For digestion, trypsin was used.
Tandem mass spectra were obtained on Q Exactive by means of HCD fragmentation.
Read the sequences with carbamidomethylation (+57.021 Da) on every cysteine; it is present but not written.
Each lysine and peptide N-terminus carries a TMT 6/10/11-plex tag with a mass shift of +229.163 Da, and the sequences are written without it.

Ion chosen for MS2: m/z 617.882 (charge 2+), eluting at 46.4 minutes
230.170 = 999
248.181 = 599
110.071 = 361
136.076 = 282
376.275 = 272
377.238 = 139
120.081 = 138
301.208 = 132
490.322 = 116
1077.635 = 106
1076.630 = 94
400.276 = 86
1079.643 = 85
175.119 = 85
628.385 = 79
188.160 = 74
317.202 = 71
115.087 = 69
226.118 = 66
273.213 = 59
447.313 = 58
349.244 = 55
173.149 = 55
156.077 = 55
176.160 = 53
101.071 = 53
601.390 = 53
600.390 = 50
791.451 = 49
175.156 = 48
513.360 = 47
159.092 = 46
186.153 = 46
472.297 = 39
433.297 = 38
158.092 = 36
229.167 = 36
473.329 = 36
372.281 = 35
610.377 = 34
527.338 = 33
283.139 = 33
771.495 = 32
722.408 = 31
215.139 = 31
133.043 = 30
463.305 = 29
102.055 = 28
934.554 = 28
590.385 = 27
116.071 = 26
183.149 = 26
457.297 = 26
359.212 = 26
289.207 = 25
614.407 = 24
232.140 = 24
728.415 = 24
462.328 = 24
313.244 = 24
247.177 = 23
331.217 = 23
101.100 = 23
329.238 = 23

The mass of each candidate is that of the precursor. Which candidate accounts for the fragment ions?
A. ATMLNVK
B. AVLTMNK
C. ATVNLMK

Answer: B

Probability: 0.98
Peaks accounted for:
376.275 y1
490.322 y2
722.408 y4
934.554 y6
301.208 b1
400.276 b2
513.360 b3
614.407 b4
273.213 a1
372.281 a2
230.170 whole tag